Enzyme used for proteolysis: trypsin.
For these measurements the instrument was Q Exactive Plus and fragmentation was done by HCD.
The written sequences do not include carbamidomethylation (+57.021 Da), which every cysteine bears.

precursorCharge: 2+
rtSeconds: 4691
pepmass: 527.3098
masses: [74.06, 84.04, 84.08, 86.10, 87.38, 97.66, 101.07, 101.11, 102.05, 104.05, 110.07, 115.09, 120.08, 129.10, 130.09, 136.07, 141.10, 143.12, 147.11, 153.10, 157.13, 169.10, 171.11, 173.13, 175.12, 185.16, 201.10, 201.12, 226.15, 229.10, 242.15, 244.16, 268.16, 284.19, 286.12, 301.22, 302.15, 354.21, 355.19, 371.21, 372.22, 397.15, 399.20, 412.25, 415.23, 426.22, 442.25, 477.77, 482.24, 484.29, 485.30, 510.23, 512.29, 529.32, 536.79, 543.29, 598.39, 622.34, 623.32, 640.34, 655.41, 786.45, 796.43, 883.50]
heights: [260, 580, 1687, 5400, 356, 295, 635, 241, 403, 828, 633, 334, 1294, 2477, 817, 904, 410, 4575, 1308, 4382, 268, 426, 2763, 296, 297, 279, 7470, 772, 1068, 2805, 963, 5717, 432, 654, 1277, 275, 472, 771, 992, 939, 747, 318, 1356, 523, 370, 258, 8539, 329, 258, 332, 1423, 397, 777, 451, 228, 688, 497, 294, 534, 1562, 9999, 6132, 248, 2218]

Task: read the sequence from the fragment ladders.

The 2+ precursor at m/z 527.3098 corresponds to a neutral mass of 1052.605 Da.

The y series goes from the C-terminus, and its starting value is water plus a proton (19.018):
y1 147.11: +128.09 = K
y2 244.16: +97.05 = P
y3 372.22: +128.06 = Q
y4 485.30: +113.08 = L/I
y5 598.39: +113.09 = L/I
y6 655.41: +57.02 = G
y7 786.45: +131.04 = M
y8 883.50: +97.05 = P
Mass difference, last y ion to MH+: 170.11 = possibly A + V, or G + L/I (order not shown)

b ladder, read from the N-terminal end, beginning with a proton (1.007):
b2 171.11: +170.10 = possibly A + V, or G + L/I (order not shown)
b3 268.16: +97.05 = P
b4 399.20: +131.04 = M

Partial sequence: [170.10]PMGLLQPK. Each L may be isoleucine.

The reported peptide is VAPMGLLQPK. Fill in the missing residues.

170.10 = VA (calculated 170.106)
Peptide mass: 1052.605 Da (calculated).

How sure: high, 99%
Peaks accounted for: 84.04 [immonium Q-NH3], 84.08 [immonium K-NH3], 86.10 [immonium L/I], 101.07 [immonium Q], 101.11 [immonium K], 104.05 [immonium M], 129.10 [y(1)-H2O], 130.09 [y(1)-NH3], 141.10 [int AP-CO], 143.12 [a(2)], 147.11 [y(1)], 153.10 [b(2)-H2O], 169.10 [int AP], 171.11 [b(2)], 201.10 [int PM-CO], 226.15 [y(2)-H2O], 229.10 [int PM], 242.15 [int LQ], 244.16 [y(2)], 268.16 [b(3)], 284.19 [int GLL], 286.12 [int PMG], 302.15 [int MGL], 354.21 [y(3)-H2O], 355.19 [y(3)-NH3], 371.21 [a(4)], 372.22 [y(3)], 399.20 [b(4)], 412.25 [int GLLQ], 415.23 [int MGLL], 442.25 [y(8)^2], 477.77 [y(9)^2], 485.30 [y(4)], 512.29 [int PMGLL], 598.39 [y(5)], 640.34 [int PMGLLQ], 655.41 [y(6)], 786.45 [y(7)], 883.50 [y(8)]